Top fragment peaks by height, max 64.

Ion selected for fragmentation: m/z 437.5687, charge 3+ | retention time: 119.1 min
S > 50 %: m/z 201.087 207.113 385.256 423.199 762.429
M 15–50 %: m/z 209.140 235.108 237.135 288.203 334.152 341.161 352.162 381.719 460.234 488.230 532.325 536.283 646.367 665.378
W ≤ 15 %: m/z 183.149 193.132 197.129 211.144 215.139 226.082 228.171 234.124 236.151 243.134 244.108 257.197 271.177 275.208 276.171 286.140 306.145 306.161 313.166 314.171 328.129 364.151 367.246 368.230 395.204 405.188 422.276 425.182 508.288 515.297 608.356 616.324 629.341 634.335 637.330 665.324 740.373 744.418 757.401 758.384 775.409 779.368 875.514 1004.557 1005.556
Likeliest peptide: HVDALENFPLR
Confidence: high, 99%
Modified residues: none; Elemental formula: C59H91N17O17; Theoretical neutral mass: 1309.6779 Da; Share of listed intensity explained: 47%; Backbone bonds with an ion: 8 of 10; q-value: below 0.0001; Protein match: Chlorobiumquinone synthase BchC related protein (CT1197, Q8KD57); Residues: 176-186; Measured neutral mass: 1309.684 Da
Explained peaks: 183.149 int PL-CO, 193.132 y3++, 209.140 a2, 211.144 int PL, 215.139 int LE-CO, 237.135 b2, 243.134 int LE, 271.177 y2-NH3, 286.140 int VDA, 288.203 y2, 314.171 int ALE, 334.152 b3-H2O, 352.162 b3, 367.246 y3-H2O, 368.230 y3-NH3, 385.256 y3, 395.204 a4, 405.188 b4-H2O, 423.199 b4, 508.288 a5, 515.297 y4-NH3, 532.325 y4, 536.283 b5, 629.341 y5-NH3, 637.330 a6, 646.367 y5, 665.324 b6, 757.401 y6-H2O, 758.384 y6-NH3, 775.409 y6, 779.368 b7
Another precursor seems to contribute: AYAELPGWFKK [z=3] - 235.108 b2, 275.208 y2, 306.145 b3, 422.276 y3, 608.356 y4, 665.378 y5, 762.429 y6, 875.514 y7, 1004.557 y8

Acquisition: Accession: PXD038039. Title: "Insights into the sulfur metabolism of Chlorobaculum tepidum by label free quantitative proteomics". Species of origin: Chlorobaculum tepidum TLS. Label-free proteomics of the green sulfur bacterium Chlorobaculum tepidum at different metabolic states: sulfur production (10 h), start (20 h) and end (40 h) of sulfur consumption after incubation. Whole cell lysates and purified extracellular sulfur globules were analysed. Recorded for this sample: material: whole cell lysate; time: 40 hours post incubation. Peptides were generated by digestion with trypsin. The fragments were produced by HCD.